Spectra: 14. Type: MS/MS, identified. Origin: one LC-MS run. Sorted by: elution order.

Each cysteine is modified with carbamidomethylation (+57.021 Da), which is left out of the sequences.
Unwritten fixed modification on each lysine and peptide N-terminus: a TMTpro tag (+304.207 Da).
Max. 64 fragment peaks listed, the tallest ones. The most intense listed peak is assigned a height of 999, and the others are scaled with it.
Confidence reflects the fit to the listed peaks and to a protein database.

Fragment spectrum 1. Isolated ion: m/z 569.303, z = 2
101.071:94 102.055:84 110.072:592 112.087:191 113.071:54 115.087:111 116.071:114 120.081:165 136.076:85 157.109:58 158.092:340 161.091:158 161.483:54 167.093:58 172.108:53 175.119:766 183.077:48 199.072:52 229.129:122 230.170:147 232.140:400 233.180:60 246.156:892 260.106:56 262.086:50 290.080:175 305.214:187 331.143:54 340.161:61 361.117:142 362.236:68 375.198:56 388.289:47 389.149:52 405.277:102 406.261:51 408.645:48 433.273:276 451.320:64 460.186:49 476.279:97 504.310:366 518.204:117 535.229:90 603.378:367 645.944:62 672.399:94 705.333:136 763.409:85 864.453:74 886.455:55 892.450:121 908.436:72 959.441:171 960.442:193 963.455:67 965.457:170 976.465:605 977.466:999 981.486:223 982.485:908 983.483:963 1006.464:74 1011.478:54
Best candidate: QAVCEAR
Posterior probability: 99%
PTMs: only the fixed ones
Theoretical neutral mass: 1136.5933 Da
Bonds covered: 6 of 6
Taxon: Homo sapiens
Labelled peaks:
- immonium Q, 101.071
- immonium E, 102.055
- immonium R-NH3, 112.087
- y1-H2O, 157.109
- y1-NH3, 158.092
- y1, 175.119
- y2-NH3, 229.129
- y2, 246.156
- whole tag, 305.214
- internal AVC, 331.143
- internal CEA, 361.117
- y3, 375.198
- internal VCE, 389.149
- a1, 405.277
- b1, 433.273
- internal AVCE, 460.186
- b2, 504.310
- y4-NH3, 518.204
- y4, 535.229
- b3, 603.378
- y6, 705.333
- b4, 763.409
- a5, 864.453
- b5, 892.450

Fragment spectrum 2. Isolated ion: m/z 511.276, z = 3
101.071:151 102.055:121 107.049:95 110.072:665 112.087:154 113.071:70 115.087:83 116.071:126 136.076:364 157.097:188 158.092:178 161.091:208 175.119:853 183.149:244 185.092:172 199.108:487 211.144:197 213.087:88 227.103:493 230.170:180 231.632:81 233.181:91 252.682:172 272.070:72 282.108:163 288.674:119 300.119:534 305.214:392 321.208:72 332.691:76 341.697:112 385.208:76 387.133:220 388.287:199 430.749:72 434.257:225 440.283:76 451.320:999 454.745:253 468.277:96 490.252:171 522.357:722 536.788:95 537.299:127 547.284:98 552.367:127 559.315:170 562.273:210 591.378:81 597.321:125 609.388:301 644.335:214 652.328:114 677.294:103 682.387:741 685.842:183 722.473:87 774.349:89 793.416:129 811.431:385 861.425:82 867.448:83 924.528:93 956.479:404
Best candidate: RDPGSAPSLGDR
Posterior probability: 90%
PTMs: only the fixed ones
Theoretical neutral mass: 1530.8075 Da
Bonds covered: 5 of 11
Taxon: Homo sapiens
Labelled peaks:
- immonium R-NH3, 112.087
- y1-NH3, 158.092
- y1, 175.119
- b2++, 288.674
- whole tag, 305.214
- b8++, 536.788
- y5, 547.284
- b2-NH3, 559.315
- y6, 644.335
- y10, 956.479

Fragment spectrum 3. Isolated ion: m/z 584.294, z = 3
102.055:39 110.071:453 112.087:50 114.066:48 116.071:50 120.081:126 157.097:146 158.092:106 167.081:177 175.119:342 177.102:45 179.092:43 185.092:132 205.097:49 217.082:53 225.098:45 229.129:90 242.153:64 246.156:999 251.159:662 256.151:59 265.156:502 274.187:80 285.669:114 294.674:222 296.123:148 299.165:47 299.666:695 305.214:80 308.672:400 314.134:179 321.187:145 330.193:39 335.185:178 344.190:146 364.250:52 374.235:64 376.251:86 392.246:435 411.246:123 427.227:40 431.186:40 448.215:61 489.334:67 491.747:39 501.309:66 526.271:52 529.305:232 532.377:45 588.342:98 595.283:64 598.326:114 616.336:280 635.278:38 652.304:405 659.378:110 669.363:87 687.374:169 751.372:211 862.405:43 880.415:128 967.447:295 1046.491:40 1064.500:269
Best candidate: SHSAPSEVGFSDAR
Posterior probability: 99%
PTMs: only the fixed ones
Theoretical neutral mass: 1749.8607 Da
Bonds covered: 12 of 13
Taxon: Homo sapiens
Labelled peaks:
- immonium E, 102.055
- immonium H, 110.071
- immonium R-NH3, 112.087
- immonium F, 120.081
- internal VG, 157.097
- y1-NH3, 158.092
- internal PS-H2O, 167.081
- y1, 175.119
- internal GF-CO, 177.102
- internal PS, 185.092
- internal GF, 205.097
- internal SE, 217.082
- internal HS, 225.098
- y2-NH3, 229.129
- y2, 246.156
- b2-H2O++, 256.151
- b2++, 265.156
- internal PSE-H2O, 296.123
- b3-H2O++, 299.666
- whole tag, 305.214
- b3++, 308.672
- internal PSE, 314.134
- b4-H2O++, 335.185
- b4++, 344.190
- a1, 364.250
- b1, 392.246
- b6-H2O++, 427.227
- y4-NH3, 431.186
- y4, 448.215
- b7-H2O++, 491.747
- a2, 501.309
- b2, 529.305
- a3, 588.342
- y5, 595.283
- b3-H2O, 598.326
- b3, 616.336
- y6-NH3, 635.278
- y6, 652.304
- a4, 659.378
- b4-H2O, 669.363
- b4, 687.374
- y7, 751.372
- y8-H2O, 862.405
- y8, 880.415
- y9, 967.447
- y10-H2O, 1046.491
- y10, 1064.500

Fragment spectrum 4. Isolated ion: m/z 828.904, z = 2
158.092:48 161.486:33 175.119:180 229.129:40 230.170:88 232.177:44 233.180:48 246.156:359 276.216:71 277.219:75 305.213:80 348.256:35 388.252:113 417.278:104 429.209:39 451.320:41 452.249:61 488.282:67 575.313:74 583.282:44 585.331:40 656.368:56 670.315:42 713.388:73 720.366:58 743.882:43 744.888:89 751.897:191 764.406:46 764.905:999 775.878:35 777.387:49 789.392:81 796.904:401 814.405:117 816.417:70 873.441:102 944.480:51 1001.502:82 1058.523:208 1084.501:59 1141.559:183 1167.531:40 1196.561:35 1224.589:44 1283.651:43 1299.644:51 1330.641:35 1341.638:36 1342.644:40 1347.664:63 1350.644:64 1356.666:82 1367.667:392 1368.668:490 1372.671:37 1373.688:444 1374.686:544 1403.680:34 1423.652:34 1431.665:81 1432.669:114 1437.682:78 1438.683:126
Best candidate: M[+15.9949]M[+15.9949]GGAGPGSSLEAR
Posterior probability: 99%
PTMs: oxidation on M1 and oxidation on M2
Theoretical neutral mass: 1655.7932 Da
Bonds covered: 10 of 13
Taxon: Homo sapiens
Labelled peaks:
- y1-NH3, 158.092
- y1, 175.119
- y2-NH3, 229.129
- y2, 246.156
- whole tag, 305.213
- b1, 452.249
- y4, 488.282
- y5, 575.313
- b5-CH4SO, 720.366
- b6-CH4SO, 777.387
- precursor-CH4SO++, 796.904
- y8, 816.417
- y9, 873.441
- y10, 944.480
- y11, 1001.502
- y12, 1058.523
- y13-CH4SO, 1141.559

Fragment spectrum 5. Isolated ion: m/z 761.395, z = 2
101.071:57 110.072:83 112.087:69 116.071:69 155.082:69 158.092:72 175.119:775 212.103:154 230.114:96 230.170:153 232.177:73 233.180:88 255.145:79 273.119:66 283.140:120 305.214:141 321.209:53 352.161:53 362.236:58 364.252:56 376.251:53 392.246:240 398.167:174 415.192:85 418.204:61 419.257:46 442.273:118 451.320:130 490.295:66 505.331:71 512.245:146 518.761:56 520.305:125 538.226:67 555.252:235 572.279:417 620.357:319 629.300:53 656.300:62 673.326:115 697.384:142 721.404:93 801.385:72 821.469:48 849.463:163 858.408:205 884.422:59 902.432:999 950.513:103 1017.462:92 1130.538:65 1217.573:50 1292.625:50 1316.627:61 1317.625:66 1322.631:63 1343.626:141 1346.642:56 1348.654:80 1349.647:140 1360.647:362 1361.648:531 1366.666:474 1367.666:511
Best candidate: SIDTQTPGGADR
Posterior probability: 99%
PTMs: only the fixed ones
Theoretical neutral mass: 1520.7755 Da
Bonds covered: 8 of 11
Taxon: Homo sapiens
Labelled peaks:
- immonium Q, 101.071
- immonium R-NH3, 112.087
- internal PG, 155.082
- y1-NH3, 158.092
- y1, 175.119
- internal PGG, 212.103
- internal TQ, 230.114
- y2-NH3, 273.119
- internal PGGA, 283.140
- whole tag, 305.214
- a1, 364.252
- b1, 392.246
- internal PGGAD, 398.167
- y4, 418.204
- b2, 505.331
- y6-NH3, 555.252
- y6, 572.279
- b3, 620.357
- y7-NH3, 656.300
- y7, 673.326
- b4, 721.404
- y8, 801.385
- a5, 821.469
- b5, 849.463
- y9-H2O, 884.422
- y9, 902.432
- b6, 950.513
- y10, 1017.462
- y11, 1130.538

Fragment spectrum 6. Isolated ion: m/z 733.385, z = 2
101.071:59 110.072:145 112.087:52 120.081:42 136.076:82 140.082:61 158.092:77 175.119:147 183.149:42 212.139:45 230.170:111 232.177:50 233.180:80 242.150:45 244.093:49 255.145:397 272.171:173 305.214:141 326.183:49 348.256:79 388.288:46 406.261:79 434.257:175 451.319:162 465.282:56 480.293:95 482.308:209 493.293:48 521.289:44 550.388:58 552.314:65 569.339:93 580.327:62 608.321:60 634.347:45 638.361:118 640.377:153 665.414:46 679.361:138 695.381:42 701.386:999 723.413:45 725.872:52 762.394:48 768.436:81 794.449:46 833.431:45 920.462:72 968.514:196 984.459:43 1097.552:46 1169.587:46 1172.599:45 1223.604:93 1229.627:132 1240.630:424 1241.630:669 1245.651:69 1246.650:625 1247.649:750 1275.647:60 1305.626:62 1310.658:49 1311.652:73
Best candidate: ESSAM[+15.9949]ASPLPR
Posterior probability: 99%
PTMs: oxidation on M5
Theoretical neutral mass: 1464.7567 Da
Bonds covered: 9 of 10
Taxon: Homo sapiens
Labelled peaks:
- immonium R-NH3, 112.087
- y1-NH3, 158.092
- y1, 175.119
- y2-NH3, 255.145
- y2, 272.171
- whole tag, 305.214
- a1, 406.261
- b1, 434.257
- y4-NH3, 465.282
- y4, 482.308
- a2, 493.293
- b2, 521.289
- y5-NH3, 552.314
- y5, 569.339
- a3, 580.327
- b3, 608.321
- y6, 640.377
- b4, 679.361
- precursor-CH4SO++, 701.386
- y7-CH4SO, 723.413
- b5-CH4SO, 762.394
- y8-CH4SO, 794.449
- b6-CH4SO, 833.431
- b7-CH4SO, 920.462
- y10-CH4SO, 968.514
- b7, 984.459

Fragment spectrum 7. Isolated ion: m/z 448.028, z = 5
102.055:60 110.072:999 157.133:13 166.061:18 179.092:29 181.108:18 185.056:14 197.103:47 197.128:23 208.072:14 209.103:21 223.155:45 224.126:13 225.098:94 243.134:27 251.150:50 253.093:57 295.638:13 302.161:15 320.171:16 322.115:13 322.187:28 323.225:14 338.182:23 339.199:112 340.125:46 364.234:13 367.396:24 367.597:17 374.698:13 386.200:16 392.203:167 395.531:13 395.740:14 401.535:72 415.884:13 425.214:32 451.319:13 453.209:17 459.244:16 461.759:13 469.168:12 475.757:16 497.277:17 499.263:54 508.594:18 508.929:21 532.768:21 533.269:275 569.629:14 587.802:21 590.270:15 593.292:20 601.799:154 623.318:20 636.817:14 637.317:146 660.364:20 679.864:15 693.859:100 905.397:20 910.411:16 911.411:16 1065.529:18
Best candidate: RTDLCDHALHISHDEL
Posterior probability: 95%
PTMs: only the fixed ones
Theoretical neutral mass: 2235.1027 Da
Bonds covered: 8 of 15
Taxon: Homo sapiens
Labelled peaks:
- immonium E, 102.055
- immonium H, 110.072
- internal HA-CO, 181.108
- internal SH-CO, 197.103
- internal HA, 209.103
- internal LH-CO, 223.155
- internal SH, 225.098
- y2-H2O, 243.134
- internal LH, 251.150
- internal DH, 253.093
- internal HIS-H2O, 320.171
- internal SHD-H2O, 322.115
- internal HAL, 322.187
- internal HIS, 338.182
- b3++, 339.199
- internal SHD, 340.125
- internal LHI, 364.234
- b4++, 395.740
- b7+++, 401.535
- b8+++, 425.214
- internal ISHD, 453.209
- internal HALH, 459.244
- internal SHDE, 469.168
- b5++, 475.757
- b10+++, 508.594
- b10+++ isotope, 508.929
- b6++, 533.269
- b7++, 601.799
- b8++, 637.317
- b3-NH3, 660.364
- b9++, 693.859
- b6, 1065.529

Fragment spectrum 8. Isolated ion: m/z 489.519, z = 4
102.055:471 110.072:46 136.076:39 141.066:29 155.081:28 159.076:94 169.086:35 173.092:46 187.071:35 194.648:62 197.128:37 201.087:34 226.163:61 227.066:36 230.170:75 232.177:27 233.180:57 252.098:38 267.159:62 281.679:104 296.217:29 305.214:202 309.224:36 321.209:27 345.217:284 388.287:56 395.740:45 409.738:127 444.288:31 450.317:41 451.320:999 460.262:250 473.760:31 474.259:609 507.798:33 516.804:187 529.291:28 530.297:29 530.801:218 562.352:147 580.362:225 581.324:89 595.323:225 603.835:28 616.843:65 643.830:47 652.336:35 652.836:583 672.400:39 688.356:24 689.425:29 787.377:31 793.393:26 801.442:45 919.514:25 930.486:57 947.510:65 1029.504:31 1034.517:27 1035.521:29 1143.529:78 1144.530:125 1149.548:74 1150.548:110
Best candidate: RLDEELEDAEK
Posterior probability: 99%
PTMs: only the fixed ones
Theoretical neutral mass: 1954.0504 Da
Bonds covered: 8 of 10
Taxon: Homo sapiens
Labelled peaks:
- immonium E, 102.055
- internal DA-CO, 159.076
- internal AE-CO, 173.092
- internal DA, 187.071
- internal AE, 201.087
- y1++, 226.163
- y2-H2O++, 281.679
- whole tag, 305.214
- b3++, 345.217
- b4++, 409.738
- y1, 451.320
- b5++, 474.259
- b6++, 530.801
- y2-H2O, 562.352
- y2, 580.362
- b7++, 595.323
- b8-H2O++, 643.830
- b8++, 652.836
- b3-NH3, 672.400
- b9++, 688.356
- b3, 689.425
- b4-NH3, 801.442
- a5, 919.514
- b5-NH3, 930.486
- b5, 947.510

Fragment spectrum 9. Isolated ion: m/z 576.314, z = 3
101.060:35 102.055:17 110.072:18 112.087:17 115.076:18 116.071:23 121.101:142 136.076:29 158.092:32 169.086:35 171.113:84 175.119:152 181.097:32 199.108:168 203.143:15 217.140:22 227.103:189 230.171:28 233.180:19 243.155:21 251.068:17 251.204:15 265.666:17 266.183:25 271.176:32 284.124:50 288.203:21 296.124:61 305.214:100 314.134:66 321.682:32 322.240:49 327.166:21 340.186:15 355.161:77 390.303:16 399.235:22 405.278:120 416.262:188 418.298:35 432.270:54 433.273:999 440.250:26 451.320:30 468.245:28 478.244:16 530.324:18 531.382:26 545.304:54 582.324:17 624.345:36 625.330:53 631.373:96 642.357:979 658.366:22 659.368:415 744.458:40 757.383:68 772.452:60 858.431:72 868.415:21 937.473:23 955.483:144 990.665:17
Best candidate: QPELPTDPEGALR
Posterior probability: 99%
PTMs: only the fixed ones
Theoretical neutral mass: 1725.9222 Da
Bonds covered: 11 of 12
Taxon: Homo sapiens
Labelled peaks:
- immonium E, 102.055
- immonium R-NH3, 112.087
- y1-NH3, 158.092
- internal PT-CO, 171.113
- y1, 175.119
- internal PT-H2O, 181.097
- internal PT, 199.108
- internal PE, 227.103
- y2-NH3, 271.176
- internal PEG, 284.124
- y2, 288.203
- internal PTD-H2O, 296.124
- whole tag, 305.214
- internal PTD, 314.134
- y6++, 321.682
- internal PEL, 340.186
- internal PEGA, 355.161
- y4-NH3, 399.235
- a1, 405.278
- y4, 416.262
- b1, 433.273
- internal PEGAL, 468.245
- y9++, 478.244
- b2, 530.324
- y5, 545.304
- y6-H2O, 624.345
- y6-NH3, 625.330
- a3, 631.373
- y6, 642.357
- b3, 659.368
- a4, 744.458
- y7, 757.383
- b4, 772.452
- y8, 858.431
- y9-H2O, 937.473
- y9, 955.483

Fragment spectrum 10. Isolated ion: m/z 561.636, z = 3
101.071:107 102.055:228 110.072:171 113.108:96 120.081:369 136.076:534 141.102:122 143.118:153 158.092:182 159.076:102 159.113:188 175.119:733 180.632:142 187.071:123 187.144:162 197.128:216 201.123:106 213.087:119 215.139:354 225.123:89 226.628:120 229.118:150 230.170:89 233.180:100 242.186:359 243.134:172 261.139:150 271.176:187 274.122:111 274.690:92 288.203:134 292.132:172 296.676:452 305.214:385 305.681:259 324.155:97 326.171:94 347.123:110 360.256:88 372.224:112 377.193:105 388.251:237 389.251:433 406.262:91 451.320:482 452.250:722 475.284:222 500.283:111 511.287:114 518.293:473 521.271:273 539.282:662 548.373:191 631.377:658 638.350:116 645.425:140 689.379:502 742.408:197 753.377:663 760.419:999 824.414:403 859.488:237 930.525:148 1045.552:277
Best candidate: M[+15.9949]SVDAVEIETLR
Posterior probability: 99%
PTMs: oxidation on M1
Theoretical neutral mass: 1681.8881 Da
Bonds covered: 11 of 11
Taxon: Homo sapiens
Labelled peaks:
- immonium E, 102.055
- y1-NH3, 158.092
- internal DA-CO, 159.076
- y1, 175.119
- internal DA, 187.071
- internal TL-CO, 187.144
- internal TL-H2O, 197.128
- internal VE-CO, 201.123
- internal TL, 215.139
- internal EI-H2O, 225.123
- internal VE, 229.118
- internal EI, 243.134
- y2-NH3, 271.176
- y2, 288.203
- whole tag, 305.214
- y3-NH3, 372.224
- y3, 389.251
- b1, 452.250
- b2-CH4SO, 475.284
- y4-H2O, 500.283
- a2, 511.287
- y4, 518.293
- b2-H2O, 521.271
- b2, 539.282
- y5, 631.377
- b3, 638.350
- b4-CH4SO, 689.379
- y6-H2O, 742.408
- b4, 753.377
- y6, 760.419
- b5, 824.414
- y7, 859.488
- y8, 930.525
- y9, 1045.552

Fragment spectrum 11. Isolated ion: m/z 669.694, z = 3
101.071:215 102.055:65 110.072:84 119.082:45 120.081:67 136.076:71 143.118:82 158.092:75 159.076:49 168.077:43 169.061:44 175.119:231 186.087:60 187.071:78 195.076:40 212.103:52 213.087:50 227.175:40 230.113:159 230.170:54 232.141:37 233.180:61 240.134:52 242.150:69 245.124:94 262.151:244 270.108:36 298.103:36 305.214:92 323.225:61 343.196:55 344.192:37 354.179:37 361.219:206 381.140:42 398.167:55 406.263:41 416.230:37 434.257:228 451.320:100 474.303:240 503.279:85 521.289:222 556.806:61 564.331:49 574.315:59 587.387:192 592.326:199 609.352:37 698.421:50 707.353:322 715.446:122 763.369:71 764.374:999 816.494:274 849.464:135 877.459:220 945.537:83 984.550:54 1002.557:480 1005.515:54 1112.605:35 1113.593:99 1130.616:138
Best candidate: ESADGLQGETQLLVSR
Posterior probability: 99%
PTMs: only the fixed ones
Theoretical neutral mass: 2006.0605 Da
Bonds covered: 15 of 15
Taxon: Homo sapiens
Labelled peaks:
- immonium Q, 101.071
- immonium E, 102.055
- y1-NH3, 158.092
- internal SA, 159.076
- y1, 175.119
- internal QG, 186.087
- internal AD, 187.071
- internal TQ-H2O, 212.103
- internal LL, 227.175
- internal TQ, 230.113
- internal LQ, 242.150
- y2-NH3, 245.124
- y2, 262.151
- whole tag, 305.214
- internal TQL, 343.196
- y3-NH3, 344.192
- y3, 361.219
- a1, 406.263
- b1, 434.257
- y4, 474.303
- b2-H2O, 503.279
- b2, 521.289
- y10-H2O++, 556.806
- a3, 564.331
- b3-H2O, 574.315
- y5, 587.387
- b3, 592.326
- y6-NH3, 698.421
- b4, 707.353
- y6, 715.446
- b5, 764.374
- y7, 816.494
- a6, 849.464
- b6, 877.459
- y8, 945.537
- y9-H2O, 984.550
- y9, 1002.557
- b7, 1005.515
- y10-H2O, 1112.605
- y10-NH3, 1113.593
- y10, 1130.616

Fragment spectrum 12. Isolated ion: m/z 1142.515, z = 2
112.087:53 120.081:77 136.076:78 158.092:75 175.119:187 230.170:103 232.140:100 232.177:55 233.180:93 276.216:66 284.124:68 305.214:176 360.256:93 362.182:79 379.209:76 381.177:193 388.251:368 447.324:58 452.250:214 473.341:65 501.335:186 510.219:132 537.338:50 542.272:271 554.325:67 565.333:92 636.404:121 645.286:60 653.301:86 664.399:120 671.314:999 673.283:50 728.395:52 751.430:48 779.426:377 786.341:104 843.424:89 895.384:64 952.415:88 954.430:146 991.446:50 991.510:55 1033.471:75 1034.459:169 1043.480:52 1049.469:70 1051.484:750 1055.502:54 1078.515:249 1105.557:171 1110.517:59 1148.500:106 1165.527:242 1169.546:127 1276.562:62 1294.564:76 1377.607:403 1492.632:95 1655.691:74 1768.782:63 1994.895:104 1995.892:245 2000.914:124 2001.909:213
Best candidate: M[+15.9949]LYDM[+15.9949]ENPPADEYFGR
Posterior probability: 99%
PTMs: oxidation on M1 and oxidation on M5
Theoretical neutral mass: 2283.0149 Da
Bonds covered: 14 of 15
Taxon: Homo sapiens
Labelled peaks:
- immonium R-NH3, 112.087
- immonium F, 120.081
- immonium Y, 136.076
- y1-NH3, 158.092
- y1, 175.119
- y2, 232.140
- internal PAD, 284.124
- whole tag, 305.214
- y3-NH3, 362.182
- y3, 379.209
- internal PPAD, 381.177
- b1, 452.250
- b2-CH4SO, 501.335
- internal PPADE, 510.219
- a2, 537.338
- y4, 542.272
- b2, 565.333
- y5-H2O, 653.301
- b3-CH4SO, 664.399
- y5, 671.314
- internal PPADEY, 673.283
- b3, 728.395
- b4-CH4SO, 779.426
- y6, 786.341
- b4, 843.424
- y8, 954.430
- y9-H2O, 1033.471
- y9-NH3, 1034.459
- y9, 1051.484
- b6-CH4SO, 1055.502
- precursor-CH4SO++, 1110.517
- y10-NH3, 1148.500
- y10, 1165.527
- b7-CH4SO, 1169.546
- y11-H2O, 1276.562
- y11, 1294.564
- y12-CH4SO, 1377.607
- y13-CH4SO, 1492.632
- y14-CH4SO, 1655.691
- y15-CH4SO, 1768.782

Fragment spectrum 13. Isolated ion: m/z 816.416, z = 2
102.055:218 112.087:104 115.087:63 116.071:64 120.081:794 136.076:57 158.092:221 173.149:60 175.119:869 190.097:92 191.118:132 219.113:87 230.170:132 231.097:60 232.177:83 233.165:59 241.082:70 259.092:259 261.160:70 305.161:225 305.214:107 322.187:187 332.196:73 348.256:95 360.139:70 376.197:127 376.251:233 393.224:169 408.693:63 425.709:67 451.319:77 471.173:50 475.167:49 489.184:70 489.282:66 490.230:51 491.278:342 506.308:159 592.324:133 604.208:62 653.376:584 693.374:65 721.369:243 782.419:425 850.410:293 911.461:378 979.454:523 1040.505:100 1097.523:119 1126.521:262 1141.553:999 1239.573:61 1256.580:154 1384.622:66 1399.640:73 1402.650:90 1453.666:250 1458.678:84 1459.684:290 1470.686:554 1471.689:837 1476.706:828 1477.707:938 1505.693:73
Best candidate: ADTEEEFLAFR
Posterior probability: 99%
PTMs: only the fixed ones
Theoretical neutral mass: 1630.8163 Da
Bonds covered: 10 of 10
Taxon: Homo sapiens
Labelled peaks:
- immonium E, 102.055
- immonium R-NH3, 112.087
- immonium F, 120.081
- y1-NH3, 158.092
- y1, 175.119
- internal AF-CO, 191.118
- internal AF, 219.113
- internal TE, 231.097
- internal FL-CO, 233.165
- internal EE-H2O, 241.082
- internal EE, 259.092
- internal FL, 261.160
- y2-NH3, 305.161
- whole tag, 305.214
- y2, 322.187
- internal FLA, 332.196
- a1, 348.256
- internal TEE, 360.139
- y3-NH3, 376.197
- b1, 376.251
- y3, 393.224
- internal DTEE, 475.167
- internal TEEE, 489.184
- y4-NH3, 489.282
- b2, 491.278
- y4, 506.308
- b3, 592.324
- y5, 653.376
- a4, 693.374
- b4, 721.369
- y6, 782.419
- b5, 850.410
- y7, 911.461
- b6, 979.454
- y8, 1040.505
- b7, 1126.521
- y9, 1141.553
- y10, 1256.580

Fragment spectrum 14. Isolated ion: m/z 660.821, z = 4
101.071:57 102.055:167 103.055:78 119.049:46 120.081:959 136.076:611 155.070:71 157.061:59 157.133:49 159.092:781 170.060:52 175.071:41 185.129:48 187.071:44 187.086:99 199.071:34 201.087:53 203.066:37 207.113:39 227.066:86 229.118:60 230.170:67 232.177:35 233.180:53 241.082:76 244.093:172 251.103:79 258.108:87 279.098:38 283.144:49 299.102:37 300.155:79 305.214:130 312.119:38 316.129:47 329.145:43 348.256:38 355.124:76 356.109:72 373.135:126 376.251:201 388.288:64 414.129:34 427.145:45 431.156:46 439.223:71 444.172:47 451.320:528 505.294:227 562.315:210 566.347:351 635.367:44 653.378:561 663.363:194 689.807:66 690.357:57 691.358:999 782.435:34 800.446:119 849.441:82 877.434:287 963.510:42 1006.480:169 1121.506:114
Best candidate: AEGEWEDQEALDYFSDK
Posterior probability: 99%
PTMs: only the fixed ones
Theoretical neutral mass: 2639.2524 Da
Bonds covered: 12 of 16
Taxon: Homo sapiens
Labelled peaks:
- immonium Q, 101.071
- immonium E, 102.055
- immonium F, 120.081
- immonium Y, 136.076
- internal AL-CO, 157.133
- immonium W, 159.092
- internal SD-CO, 175.071
- internal AL, 185.129
- internal EG, 187.071
- internal EA, 201.087
- internal SD, 203.066
- internal LD, 229.118
- internal DQ, 244.093
- internal DY-CO, 251.103
- internal QE, 258.108
- internal DY, 279.098
- internal ALD, 300.155
- whole tag, 305.214
- internal EW, 316.129
- internal QEA, 329.145
- a1, 348.256
- internal EDQ-H2O, 355.124
- internal EDQ, 373.135
- b1, 376.251
- internal WED, 431.156
- internal DQEA, 444.172
- y1, 451.320
- b2, 505.294
- b3, 562.315
- y2, 566.347
- y3-H2O, 635.367
- y3, 653.378
- a4, 663.363
- b4, 691.358
- y4-H2O, 782.435
- y4, 800.446
- a5, 849.441
- b5, 877.434
- y5, 963.510
- b6, 1006.480
- b7, 1121.506

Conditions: The origin of the sample is Homo sapiens. Sample conditions: strain: HEK293; material: cells; fraction: 2. Peptides were produced with trypsin as the protease. Fragmentation: HCD; instrument: Q Exactive.